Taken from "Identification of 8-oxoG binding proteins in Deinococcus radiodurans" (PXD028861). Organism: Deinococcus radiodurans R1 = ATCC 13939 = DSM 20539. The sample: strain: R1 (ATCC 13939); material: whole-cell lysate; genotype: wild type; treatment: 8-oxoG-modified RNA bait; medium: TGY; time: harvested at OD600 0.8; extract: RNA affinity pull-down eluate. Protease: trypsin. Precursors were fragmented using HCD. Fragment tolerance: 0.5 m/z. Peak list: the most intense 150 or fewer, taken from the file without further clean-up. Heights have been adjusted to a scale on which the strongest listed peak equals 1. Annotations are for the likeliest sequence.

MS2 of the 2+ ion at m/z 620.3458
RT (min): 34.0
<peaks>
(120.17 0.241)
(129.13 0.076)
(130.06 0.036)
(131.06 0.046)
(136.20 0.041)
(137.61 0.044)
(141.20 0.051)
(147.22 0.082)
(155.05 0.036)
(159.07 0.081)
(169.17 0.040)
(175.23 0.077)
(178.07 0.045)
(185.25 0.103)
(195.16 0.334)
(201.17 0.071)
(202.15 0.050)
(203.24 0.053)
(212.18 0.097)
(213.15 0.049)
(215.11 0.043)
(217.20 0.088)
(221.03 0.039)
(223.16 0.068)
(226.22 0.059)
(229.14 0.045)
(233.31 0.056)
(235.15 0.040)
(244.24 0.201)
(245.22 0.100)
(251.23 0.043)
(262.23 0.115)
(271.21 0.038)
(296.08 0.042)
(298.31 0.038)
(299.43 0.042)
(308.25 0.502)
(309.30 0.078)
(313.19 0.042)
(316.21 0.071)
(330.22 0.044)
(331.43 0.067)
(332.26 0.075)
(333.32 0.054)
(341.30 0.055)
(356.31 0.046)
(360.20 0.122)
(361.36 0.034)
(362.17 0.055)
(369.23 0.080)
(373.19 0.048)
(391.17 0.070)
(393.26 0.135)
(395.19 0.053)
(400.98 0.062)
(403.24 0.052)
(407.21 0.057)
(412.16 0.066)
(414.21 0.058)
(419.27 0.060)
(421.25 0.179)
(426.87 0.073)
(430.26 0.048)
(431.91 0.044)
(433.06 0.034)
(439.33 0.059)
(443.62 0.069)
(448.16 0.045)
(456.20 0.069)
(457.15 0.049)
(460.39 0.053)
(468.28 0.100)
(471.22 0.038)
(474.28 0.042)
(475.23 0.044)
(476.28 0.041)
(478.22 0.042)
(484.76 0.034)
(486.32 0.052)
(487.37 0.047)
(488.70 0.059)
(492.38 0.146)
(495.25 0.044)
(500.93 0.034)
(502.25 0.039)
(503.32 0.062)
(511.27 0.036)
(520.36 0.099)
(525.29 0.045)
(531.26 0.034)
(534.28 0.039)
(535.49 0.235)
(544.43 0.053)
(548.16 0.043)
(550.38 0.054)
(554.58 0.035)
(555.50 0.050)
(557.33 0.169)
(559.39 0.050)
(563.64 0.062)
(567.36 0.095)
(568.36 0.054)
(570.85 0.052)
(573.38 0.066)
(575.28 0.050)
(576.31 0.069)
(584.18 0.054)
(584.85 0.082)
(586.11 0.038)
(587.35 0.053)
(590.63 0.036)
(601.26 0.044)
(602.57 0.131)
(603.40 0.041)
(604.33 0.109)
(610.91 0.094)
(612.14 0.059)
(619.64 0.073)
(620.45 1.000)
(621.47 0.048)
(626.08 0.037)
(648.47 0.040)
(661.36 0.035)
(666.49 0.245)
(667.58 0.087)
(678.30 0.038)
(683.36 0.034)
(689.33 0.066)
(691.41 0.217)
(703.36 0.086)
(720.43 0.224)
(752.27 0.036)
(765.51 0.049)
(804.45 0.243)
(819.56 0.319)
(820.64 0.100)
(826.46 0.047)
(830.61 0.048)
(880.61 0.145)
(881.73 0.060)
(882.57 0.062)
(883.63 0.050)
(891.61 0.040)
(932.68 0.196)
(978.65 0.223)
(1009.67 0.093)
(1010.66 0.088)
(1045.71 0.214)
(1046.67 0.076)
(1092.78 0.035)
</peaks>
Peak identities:
147.22,y1
244.24,y2
557.33,y6
720.43,y7
819.56,y8
932.68,y9
535.49,y10²⁺
308.25,b3
421.25,b4
520.36,b5
683.36,b6
882.57,b9
129.13,y1-H2O
226.22,y2-H2O
341.30,y3-NH3
703.36,y7-NH3
403.24,b4-H2O
502.25,b5-H2O
978.65,b10-H2O
492.38,a5
136.20,immonium Y
820.64,y8 isotope
Peptide matches:
1. IGHIVYGAANPK (prob. 99%)
Molecular formula: C57H90N16O15; Error: -0.1 ppm; Order taken from the database: I1-G2, G7-A9